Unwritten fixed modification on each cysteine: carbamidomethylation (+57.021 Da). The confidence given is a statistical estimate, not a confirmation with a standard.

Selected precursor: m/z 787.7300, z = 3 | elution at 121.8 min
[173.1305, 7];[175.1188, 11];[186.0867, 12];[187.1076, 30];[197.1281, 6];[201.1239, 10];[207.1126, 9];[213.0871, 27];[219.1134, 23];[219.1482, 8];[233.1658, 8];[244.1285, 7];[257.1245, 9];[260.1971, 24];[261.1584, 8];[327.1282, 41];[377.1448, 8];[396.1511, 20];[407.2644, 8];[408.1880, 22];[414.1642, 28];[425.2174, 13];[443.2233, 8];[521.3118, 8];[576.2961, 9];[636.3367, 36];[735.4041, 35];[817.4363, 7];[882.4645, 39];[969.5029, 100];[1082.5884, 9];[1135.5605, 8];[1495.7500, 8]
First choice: SVGQAFLYPDNSLSFVDNFLK
ID confidence: confident
Formula: C110H161N25O33 | Error: -0.3 ppm | Share of listed intensity explained: 82% | Bond coverage: 12 of 20 | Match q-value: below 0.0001
Fragment matches:
y(2): 260.20
y(3): 407.26
y(4): 521.31
y(4)++: 261.16
y(5): 636.34
y(6): 735.40
y(7): 882.46
y(8): 969.50
y(9): 1082.59
y(13): 1495.75
b(2): 187.11
b(3): 244.13
b(5): 443.22
b(5)-H2O: 425.22
internal SL-CO: 173.13
internal GQ: 186.09
internal SL: 201.12
internal PD: 213.09
internal AF: 219.11
internal GQA: 257.12
internal PDN: 327.13
internal DNF: 377.14
internal PDNS: 414.16

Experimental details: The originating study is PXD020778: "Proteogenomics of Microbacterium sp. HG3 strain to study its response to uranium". The sample was prepared from Microbacterium sp. The sample: strain: HG3. Cleaved with trypsin. For these measurements the instrument was Q Exactive HF.